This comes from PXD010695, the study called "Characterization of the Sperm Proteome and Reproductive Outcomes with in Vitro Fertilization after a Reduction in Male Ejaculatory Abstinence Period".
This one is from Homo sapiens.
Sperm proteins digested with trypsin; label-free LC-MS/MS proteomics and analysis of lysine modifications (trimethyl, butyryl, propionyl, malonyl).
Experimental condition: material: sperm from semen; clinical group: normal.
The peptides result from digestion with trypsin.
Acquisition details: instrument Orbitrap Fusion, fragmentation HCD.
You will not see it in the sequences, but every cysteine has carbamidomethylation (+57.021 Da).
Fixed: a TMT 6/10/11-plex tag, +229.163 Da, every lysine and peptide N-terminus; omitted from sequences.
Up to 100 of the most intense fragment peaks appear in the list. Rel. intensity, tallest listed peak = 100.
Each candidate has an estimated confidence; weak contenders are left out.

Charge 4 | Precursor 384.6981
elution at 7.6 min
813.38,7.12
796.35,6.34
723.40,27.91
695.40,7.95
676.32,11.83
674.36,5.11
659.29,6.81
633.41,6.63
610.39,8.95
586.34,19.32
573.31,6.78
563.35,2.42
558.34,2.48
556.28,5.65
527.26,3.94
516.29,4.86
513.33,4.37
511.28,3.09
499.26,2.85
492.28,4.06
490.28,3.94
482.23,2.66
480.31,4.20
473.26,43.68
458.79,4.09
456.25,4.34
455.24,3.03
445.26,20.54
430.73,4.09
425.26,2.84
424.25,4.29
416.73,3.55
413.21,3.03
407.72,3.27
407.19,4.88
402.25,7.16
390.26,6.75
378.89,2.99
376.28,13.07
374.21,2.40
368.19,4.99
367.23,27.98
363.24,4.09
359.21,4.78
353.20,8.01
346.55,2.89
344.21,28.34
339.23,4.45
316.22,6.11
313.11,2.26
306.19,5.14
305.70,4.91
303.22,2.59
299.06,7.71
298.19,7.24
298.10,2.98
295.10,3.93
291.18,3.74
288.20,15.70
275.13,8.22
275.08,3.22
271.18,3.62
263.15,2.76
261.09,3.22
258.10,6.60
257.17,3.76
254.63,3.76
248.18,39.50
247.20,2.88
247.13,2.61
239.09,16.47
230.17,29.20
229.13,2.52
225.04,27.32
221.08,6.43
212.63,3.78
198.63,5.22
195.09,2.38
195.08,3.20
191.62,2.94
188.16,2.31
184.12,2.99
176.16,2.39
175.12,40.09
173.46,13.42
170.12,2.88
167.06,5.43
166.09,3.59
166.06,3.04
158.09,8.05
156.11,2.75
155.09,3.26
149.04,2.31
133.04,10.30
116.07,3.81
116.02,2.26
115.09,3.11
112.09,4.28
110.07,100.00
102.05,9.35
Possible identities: {"NEIHHCNNLR": "confident"}
Modifications: only the fixed ones; Elemental formula: C60[13C]4H103N22[15N]O19S; Matched intensity: 54%; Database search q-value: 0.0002; Neutral mass: 1534.763 Da; Residues whose order the peaks leave open: none
Peak assignments: 102.05 E immonium, 110.07 H immonium, 112.09 R-NH3 immonium, 133.04 C(cam) immonium, 158.09 y1-NH3, 175.12 y1, 230.17 whole tag, 247.13 internal-HH-CO, 271.18 y2-NH3, 275.08 internal-CN, 275.13 internal-HH, 288.20 y2, 298.10 internal-HC, 316.22 a1, 344.21 b1, 353.20 b4-H2O²⁺, 402.25 y3, 407.19 y6²⁺, 430.73 b5²⁺, 445.26 a2, 455.24 b2-H2O, 473.26 b2, 499.26 y4-NH3, 516.29 y4, 558.34 a3, 586.34 b3, 659.29 y5-NH3, 676.32 y5, 695.40 a4, 723.40 b4, 796.35 y6-NH3, 813.38 y6